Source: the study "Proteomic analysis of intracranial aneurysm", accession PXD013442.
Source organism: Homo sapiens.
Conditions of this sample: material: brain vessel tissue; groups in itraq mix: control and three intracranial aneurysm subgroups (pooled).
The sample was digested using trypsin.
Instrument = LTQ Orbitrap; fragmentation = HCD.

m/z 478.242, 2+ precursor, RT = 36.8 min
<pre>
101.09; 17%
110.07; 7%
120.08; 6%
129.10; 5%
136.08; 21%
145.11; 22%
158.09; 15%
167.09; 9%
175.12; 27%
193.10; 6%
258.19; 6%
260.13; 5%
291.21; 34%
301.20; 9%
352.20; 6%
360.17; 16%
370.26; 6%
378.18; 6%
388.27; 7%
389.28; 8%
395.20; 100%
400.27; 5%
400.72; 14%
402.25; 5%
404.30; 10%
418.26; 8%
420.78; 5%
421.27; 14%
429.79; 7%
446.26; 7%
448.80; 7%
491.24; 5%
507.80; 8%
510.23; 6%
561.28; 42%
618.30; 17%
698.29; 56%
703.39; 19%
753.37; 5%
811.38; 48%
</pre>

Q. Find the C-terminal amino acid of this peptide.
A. R = arginine.

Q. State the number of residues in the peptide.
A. Residues: 7.

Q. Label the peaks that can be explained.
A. {"y1 +R": 175.12, "y3 +GY": 395.20, "y4 +D": 510.23, "y6 +GM": 698.29, "b1 +[iTRAQ4plex]-L": 258.19, "b3 +GM": 446.26, "b4 +D": 561.28, "b5 +G": 618.30, "y1-NH3": 158.09, "y3-NH3": 378.18, "a3": 418.26, "imm(Y)": 136.08, "cleaved tag": 145.11}

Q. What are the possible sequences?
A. [iTRAQ4plex]-LGMDGYR
Certainty: secure

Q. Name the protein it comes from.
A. Lysozyme C (LYZ, P61626), residues 33 to 39.